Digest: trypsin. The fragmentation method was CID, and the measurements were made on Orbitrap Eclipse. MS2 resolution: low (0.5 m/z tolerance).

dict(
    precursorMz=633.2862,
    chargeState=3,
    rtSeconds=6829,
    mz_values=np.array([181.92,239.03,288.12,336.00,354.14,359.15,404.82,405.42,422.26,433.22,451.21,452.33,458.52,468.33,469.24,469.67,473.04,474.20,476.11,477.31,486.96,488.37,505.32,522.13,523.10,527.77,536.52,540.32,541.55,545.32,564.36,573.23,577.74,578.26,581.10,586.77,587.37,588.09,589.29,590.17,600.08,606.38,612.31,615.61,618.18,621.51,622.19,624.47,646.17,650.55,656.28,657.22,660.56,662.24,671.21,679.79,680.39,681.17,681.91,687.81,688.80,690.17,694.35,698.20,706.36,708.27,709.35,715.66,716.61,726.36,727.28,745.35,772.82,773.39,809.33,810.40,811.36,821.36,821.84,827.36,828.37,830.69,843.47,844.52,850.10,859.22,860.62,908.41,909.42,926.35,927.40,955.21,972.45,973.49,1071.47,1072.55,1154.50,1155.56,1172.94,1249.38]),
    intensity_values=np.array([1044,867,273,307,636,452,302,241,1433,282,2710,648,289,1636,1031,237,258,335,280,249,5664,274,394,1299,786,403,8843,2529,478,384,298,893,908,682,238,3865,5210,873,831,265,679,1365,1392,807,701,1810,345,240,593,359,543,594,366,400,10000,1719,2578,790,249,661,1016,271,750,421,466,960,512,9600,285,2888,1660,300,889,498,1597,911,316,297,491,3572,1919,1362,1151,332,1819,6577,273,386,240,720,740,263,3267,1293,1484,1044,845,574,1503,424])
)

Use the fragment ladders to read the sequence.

From precursor m/z 633.2862 and charge 3+, the neutral mass comes to 1896.837 Da.

Series: y; read from: C-terminus; start: water plus a proton (19.018):
y2 239.03: +220.01 = perhaps G + Y (order unknown)
y3 354.14: +115.11 = D
y4 469.24: +115.10 = D
y5 540.32: +71.08 = A
y6 726.36: +186.04 = W
y7 827.36: +101.00 = T
y8 926.35: +98.99 = V
From the final y ion to the whole peptide (MH+): 971.49 = a gap that this step does not resolve

The b ions, taken from the N-terminus, build up from a proton (1.007):
b1 468.33: +467.32 = Y with the terminal +304.21
b3 680.39: +212.06 = perhaps D + P, or L/I + V (order unknown)
b4 843.47: +163.08 = Y
b5 972.45: +128.98 = E
b6 1071.47: +99.02 = V

Putting the steps together: [TMTpro]-Y[gap 212.06]YEVTWADD[gap 220.01]. This is not a full sequence.

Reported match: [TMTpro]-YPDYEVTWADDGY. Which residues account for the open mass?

212.06: PD, 212.080 by calculation
220.01: GY, 220.085 by calculation
The peptide's calculated mass is 1896.838 Da.

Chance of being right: 0.99
Annotation: y2 at 239.03, y3 at 354.14, b4^2+ at 422.26, y4-H2O at 451.21, y4-H2O isotope at 452.33, b1 at 468.33, y4 at 469.24, b5^2+ at 486.96, y5-H2O at 522.13, b6^2+ at 536.52, y5 at 540.32, b7-H2O^2+ at 577.74, b7^2+ at 586.77, b8-H2O^2+ at 671.21, b8^2+ at 679.79, b3 at 680.39, y6-H2O at 708.27, y6-H2O isotope at 709.35, b9^2+ at 715.66, y6 at 726.36, y6 isotope at 727.28, b10^2+ at 772.82, y7-H2O at 809.33, y7-H2O isotope at 810.40, y7 at 827.36, y7 isotope at 828.37, b11^2+ at 830.69, b4 at 843.47, b4 isotope at 844.52, b12-H2O^2+ at 850.10, b12^2+ at 859.22, y8-H2O at 908.41, y8-H2O isotope at 909.42, y8 at 926.35, b5 at 972.45, b5 isotope at 973.49, b6 at 1071.47, b6 isotope at 1072.55